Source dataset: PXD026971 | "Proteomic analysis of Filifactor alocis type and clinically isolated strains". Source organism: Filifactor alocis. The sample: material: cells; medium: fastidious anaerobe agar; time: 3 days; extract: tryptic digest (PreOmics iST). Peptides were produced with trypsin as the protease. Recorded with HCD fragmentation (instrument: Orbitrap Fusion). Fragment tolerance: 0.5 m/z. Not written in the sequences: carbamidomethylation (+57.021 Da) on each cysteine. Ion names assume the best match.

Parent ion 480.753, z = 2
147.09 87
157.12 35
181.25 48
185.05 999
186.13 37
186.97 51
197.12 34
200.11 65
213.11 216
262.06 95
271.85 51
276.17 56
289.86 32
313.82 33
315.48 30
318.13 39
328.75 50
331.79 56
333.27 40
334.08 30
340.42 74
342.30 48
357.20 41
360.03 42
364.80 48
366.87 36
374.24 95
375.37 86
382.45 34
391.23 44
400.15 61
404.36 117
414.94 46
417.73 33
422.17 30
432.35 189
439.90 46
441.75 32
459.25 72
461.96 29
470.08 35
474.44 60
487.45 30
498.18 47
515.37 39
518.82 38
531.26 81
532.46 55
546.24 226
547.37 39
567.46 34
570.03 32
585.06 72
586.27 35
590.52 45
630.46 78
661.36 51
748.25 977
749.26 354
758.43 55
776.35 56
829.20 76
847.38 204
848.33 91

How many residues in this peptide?
9 residues in total.

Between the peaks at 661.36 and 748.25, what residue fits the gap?
The step is 86.89; serine (S) has residue mass 87.03 and matches it.

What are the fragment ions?
147.09 y1, 262.06 y2, 432.35 y4, 546.24 y5, 661.36 y6, 748.25 y7, 847.38 y8, 213.11 b2, 586.27 b6, 357.20 y3-H2O, 185.05 a2, 547.37 y5 iso1, 749.26 y7 iso1, 848.33 y8 iso1

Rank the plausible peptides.
LVSDNGLDK (99%)

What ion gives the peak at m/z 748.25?
m/z 748.25 is assigned as y7, that is, the last 7 residues (SDNGLDK), charge 1+.

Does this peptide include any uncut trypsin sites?
None.

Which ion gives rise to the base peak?
m/z 185.05 corresponds to a2, i.e. the first 2 residues (LV), charge 1+, minus CO.

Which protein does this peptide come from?
NlpC/P60 family protein (HMPREF0389_00362, D6GS06), residues 253 to 261.